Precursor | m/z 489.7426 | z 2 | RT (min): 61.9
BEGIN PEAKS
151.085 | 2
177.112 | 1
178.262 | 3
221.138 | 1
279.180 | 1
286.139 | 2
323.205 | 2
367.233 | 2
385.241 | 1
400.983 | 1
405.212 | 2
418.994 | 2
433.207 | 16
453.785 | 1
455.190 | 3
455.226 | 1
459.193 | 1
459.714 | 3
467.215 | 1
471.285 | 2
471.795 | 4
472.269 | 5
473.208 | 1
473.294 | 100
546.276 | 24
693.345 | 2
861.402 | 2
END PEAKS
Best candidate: GEVFPTTEV - very likely
Elemental formula: C44H67N9O16
Error: +0.1 ppm
Backbone bonds with an ion: 3 of 8
Protein match: NBAS subunit of NRZ tethering complex (NBAS, A2RRP1)
Location: 1520-1528
Taxon: Homo sapiens
Observed mass: 977.471 Da
Residues whose order the peaks leave open: G1-V3, P5-E8
Marked peaks: 286.14 [b_3], 405.21 [a_4], 433.21 [b_4], 546.28 [y_5], 693.35 [y_6], 861.40 [b_8]

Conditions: The sample under study is from Homo sapiens. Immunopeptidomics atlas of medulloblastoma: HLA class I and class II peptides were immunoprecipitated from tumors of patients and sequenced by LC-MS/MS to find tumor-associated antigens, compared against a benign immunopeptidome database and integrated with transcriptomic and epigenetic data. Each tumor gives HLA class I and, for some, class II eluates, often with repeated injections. Tissue lysed in CHAPS buffer; HLA-I (W6/32) and HLA-II (Tü39/L243) immunoaffinity purification, TFA elution, ultrafiltration; some ZipTip C18 desalted, others direct injection; label-free DDA on Orbitrap Fusion Lumos. Sample conditions: material: brain tumor tissue; clinical group: medulloblastoma; extract: HLA class I immunoprecipitation (W6/32). Note that the peptides were measured with no protease digestion. Instrument = Orbitrap Fusion Lumos; fragmentation = CID.